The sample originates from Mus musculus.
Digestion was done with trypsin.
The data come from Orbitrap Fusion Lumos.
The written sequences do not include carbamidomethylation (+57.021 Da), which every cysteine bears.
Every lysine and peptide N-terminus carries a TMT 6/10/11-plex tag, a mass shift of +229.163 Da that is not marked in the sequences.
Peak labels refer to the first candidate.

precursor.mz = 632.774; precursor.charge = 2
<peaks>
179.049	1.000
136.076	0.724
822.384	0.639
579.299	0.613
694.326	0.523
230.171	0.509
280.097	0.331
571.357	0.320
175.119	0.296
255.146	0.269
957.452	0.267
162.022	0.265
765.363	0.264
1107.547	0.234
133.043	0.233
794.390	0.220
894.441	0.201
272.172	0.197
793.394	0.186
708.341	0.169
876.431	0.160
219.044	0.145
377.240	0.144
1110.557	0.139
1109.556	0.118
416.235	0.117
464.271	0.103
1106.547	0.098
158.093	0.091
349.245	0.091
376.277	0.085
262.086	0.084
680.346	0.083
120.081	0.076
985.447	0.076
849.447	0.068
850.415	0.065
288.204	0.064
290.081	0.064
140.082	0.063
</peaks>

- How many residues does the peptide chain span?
  It contains 9 residues.

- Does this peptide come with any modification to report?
  Nope.

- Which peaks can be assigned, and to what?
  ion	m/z
y1+ +C	179.049
y2+ +T	280.097
b1+ +F	377.240
b2+ +S	464.271
b3+ +D	579.299
b4+ +E	708.341
b5+ +G	765.363
b6+ +G	822.384
b7+ +Y	985.447
y2-H2O+	262.086
a1+	349.245
a4+	680.346
a6+	794.390
a7+	957.452
immonium F	120.081
immonium C(cam)	133.043
immonium Y	136.076
intact tag	230.171

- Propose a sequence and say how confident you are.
  FSDEGGYTC
How sure: very high

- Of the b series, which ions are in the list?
  b1, b2, b3, b4, b5, b6 and b7.

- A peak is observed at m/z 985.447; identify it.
  m/z 985.447 is labelled b7+, which refers to the first 7 residues (FSDEGGY), charge 1+.

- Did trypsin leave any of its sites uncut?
  Count: 0.

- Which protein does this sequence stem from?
  Myelin-oligodendrocyte glycoprotein (Mog, Q61885), residues 118 to 126.